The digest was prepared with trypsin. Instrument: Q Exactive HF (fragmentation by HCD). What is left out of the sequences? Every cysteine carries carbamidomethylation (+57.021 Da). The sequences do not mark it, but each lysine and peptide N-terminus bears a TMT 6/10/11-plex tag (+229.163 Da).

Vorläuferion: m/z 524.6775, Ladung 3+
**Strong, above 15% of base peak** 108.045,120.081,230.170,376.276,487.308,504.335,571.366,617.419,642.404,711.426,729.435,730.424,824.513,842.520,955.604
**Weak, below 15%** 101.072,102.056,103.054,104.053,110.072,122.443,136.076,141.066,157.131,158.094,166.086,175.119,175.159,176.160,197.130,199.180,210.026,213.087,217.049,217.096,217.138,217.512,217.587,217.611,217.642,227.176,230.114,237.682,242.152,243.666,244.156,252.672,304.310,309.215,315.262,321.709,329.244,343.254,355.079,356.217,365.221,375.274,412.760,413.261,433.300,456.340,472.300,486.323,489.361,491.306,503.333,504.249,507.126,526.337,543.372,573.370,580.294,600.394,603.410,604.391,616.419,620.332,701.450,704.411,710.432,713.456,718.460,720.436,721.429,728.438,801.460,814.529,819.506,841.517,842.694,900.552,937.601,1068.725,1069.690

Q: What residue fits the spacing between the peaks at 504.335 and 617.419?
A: With a residue mass of 113.084, leucine or isoleucine (L/I) matches the gap of 113.084.

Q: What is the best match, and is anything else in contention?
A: LEVASLLLQK (confidence 99%)

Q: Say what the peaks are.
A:
101.072	immonium Q
102.056	immonium E
199.180	int. LL-CO
227.176	int. LL
230.170	whole tag
242.152	int. LQ
244.156	y2-NH3++
252.672	y2++
309.215	y3++
315.262	a1
343.254	b1
376.276	y1
472.300	b2
486.323	y2-H2O
487.308	y2-NH3
504.335	y2
543.372	a3
571.366	b3
600.394	y3-NH3
617.419	y3
642.404	b4
711.426	b5-H2O
729.435	b5
814.529	a6
824.513	b6-H2O
842.520	b6
937.601	b7-H2O
955.604	b7

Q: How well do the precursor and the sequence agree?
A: With a calculated m/z of 524.6761, the error comes to +2.7 ppm.

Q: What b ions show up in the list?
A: b1, b2, b3, b4, b5, b6 and b7.

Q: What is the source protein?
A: Ankyrin-3 (Ank3, O70511), residues 586 to 595 (shared; other genes: 1).

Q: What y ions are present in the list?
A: y1, y2 and y3.